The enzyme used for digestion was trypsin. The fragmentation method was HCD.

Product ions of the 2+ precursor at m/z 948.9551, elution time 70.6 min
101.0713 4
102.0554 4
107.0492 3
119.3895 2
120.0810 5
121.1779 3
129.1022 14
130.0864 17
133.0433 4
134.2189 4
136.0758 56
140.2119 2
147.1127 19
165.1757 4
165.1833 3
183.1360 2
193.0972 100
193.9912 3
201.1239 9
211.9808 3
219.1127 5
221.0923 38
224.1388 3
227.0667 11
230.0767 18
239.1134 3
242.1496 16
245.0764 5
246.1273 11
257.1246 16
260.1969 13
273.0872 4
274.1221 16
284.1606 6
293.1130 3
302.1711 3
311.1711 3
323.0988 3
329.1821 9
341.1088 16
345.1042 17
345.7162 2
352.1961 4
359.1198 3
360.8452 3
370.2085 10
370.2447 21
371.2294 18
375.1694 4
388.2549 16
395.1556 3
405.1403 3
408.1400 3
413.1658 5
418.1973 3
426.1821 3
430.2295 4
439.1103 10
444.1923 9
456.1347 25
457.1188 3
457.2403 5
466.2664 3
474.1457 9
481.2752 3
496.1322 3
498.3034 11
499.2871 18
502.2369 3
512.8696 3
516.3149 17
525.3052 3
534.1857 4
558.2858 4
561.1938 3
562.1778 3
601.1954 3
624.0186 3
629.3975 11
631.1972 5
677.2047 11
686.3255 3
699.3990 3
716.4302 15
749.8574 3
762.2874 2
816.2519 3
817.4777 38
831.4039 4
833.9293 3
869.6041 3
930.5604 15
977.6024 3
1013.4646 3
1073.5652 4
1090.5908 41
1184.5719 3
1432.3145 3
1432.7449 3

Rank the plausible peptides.
GYEDNDIC(+57.02)ITSLQQIK - 99%

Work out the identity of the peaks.
Q immonium (101.07); E immonium (102.06); y1-H2O (129.10); y1-NH3 (130.09); C(cam) immonium (133.04); Y immonium (136.08); y1 (147.11); a2 (193.10); internal-SL (201.12); b2 (221.09); internal-ED-H2O (227.07); internal-DN (230.08); internal-LQ (242.15); internal-ED (245.08); internal-IC(+57.02)-CO (246.13); internal-QQ (257.12); y2 (260.20); internal-IC(+57.02) (274.12); internal-ITS-H2O (284.16); internal-YE (293.11); internal-ITS (302.17); internal-SLQ-H2O (311.17); internal-SLQ (329.18); internal-EDN-H2O (341.11); internal-DND (345.10); internal-EDN (359.12); internal-LQQ (370.21); y3-H2O (370.24); y3-NH3 (371.23); internal-C(+57.02)IT (375.17); y3 (388.25); internal-YED (408.14); internal-TSLQ (430.23); internal-SLQQ (457.24); internal-EDND (474.15); y4-H2O (498.30); y4-NH3 (499.29); y4 (516.31); b5-H2O (561.19); b5-NH3 (562.18); y5 (629.40); b6-NH3 (677.20); y6-NH3 (699.40); y6 (716.43); y7 (817.48); y8 (930.56); y9-NH3 (1073.57); y9 (1090.59); y12 (1432.74)

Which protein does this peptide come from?
Transmembrane protein 236 (Tmem236, A2ARJ3), residues 156 to 171.

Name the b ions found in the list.
b2.